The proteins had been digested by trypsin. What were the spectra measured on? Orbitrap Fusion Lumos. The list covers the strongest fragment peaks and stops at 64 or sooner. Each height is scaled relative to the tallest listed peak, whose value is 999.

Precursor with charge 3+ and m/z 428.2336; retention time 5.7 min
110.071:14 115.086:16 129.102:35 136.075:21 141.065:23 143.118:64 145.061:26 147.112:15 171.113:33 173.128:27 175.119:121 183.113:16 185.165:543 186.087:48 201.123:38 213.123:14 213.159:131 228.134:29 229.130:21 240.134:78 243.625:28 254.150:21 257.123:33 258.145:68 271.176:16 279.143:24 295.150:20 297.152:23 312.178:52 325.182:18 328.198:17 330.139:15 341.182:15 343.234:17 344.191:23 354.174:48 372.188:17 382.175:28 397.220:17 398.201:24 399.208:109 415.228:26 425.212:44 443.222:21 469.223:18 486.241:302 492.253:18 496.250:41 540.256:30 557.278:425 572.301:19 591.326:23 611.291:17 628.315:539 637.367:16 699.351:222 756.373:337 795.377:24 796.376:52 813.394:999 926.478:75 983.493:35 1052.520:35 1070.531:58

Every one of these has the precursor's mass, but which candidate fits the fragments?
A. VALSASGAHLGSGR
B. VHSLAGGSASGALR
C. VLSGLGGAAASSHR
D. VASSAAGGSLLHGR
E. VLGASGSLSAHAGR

C - VLSGLGGAAASSHR.

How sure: 99%
Labelled peaks: Imm-H = 110.071 | int(GL-CO) = 143.118 | int(SG) = 145.061 | int(GL) = 171.113 | int(LS-CO) = 173.128 | y1 = 175.119 | int(LS-H2O) = 183.113 | a2 = 185.165 | int(GGA) = 186.087 | int(LS) = 201.123 | b2 = 213.159 | int(GLG) = 228.134 | int(LSG-H2O) = 240.134 | y4++ = 243.625 | int(GGAA) = 257.123 | int(LSG) = 258.145 | y5++ = 279.143 | y2-NH3 = 295.150 | y2 = 312.178 | y3 = 399.208 | y4 = 486.241 | y11++ = 492.253 | y5-NH3 = 540.256 | y5 = 557.278 | y6-NH3 = 611.291 | y6 = 628.315 | b8-H2O = 637.367 | y7 = 699.351 | y8 = 756.373 | y9-H2O = 795.377 | y9 = 813.394 | y10 = 926.478 | y11 = 983.493 | y12-H2O = 1052.520 | y12 = 1070.531